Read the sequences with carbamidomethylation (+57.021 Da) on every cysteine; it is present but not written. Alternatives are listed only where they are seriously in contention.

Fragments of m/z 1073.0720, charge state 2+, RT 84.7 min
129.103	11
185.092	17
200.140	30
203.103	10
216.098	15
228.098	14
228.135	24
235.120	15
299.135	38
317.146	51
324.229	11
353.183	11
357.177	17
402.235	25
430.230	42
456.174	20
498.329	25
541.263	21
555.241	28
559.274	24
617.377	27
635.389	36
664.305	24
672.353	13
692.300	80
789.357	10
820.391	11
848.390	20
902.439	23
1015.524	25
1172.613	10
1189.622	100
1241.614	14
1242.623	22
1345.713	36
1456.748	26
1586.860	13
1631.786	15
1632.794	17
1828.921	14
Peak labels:
m/z 498.33: y5+
m/z 635.39: y6+
m/z 1189.62: y11+
m/z 1345.71: y13+
m/z 1586.86: y15+
m/z 203.10: b2+
m/z 317.15: b3+
m/z 430.23: b4+
m/z 559.27: b5+
m/z 672.35: b6+
m/z 1456.75: y14-NH3+
m/z 185.09: b2-H2O+
m/z 299.14: b3-H2O+
m/z 541.26: b5-H2O+
m/z 402.24: a4+
m/z 200.14: internal NI-CO
m/z 216.10: internal TN
m/z 228.14: internal NI
m/z 235.12: internal HP
m/z 324.23: internal PLL
m/z 357.18: internal NIE
m/z 456.17: internal PNDE
m/z 555.24: internal PNDEV
m/z 692.30: internal PNDEVH
Candidates: {"TTNIELQGVPNDEVHPLLGV": "90%"}
Mods: none
Formula: C94H153N25O32
Theoretical neutral mass: 2144.1113 Da
Precursor error: +8.4 ppm
Bonds covered: 9 of 19
Taxon: Homo sapiens

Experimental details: Origin (species): Homo sapiens. Sample conditions: clinical group: histologically normal; time: fetal; material: liver; extract: basic reversed-phase peptide fractionation; method: basic reversed-phase fractionation, LTQ Orbitrap Elite; fraction: 09. Fragmented by HCD.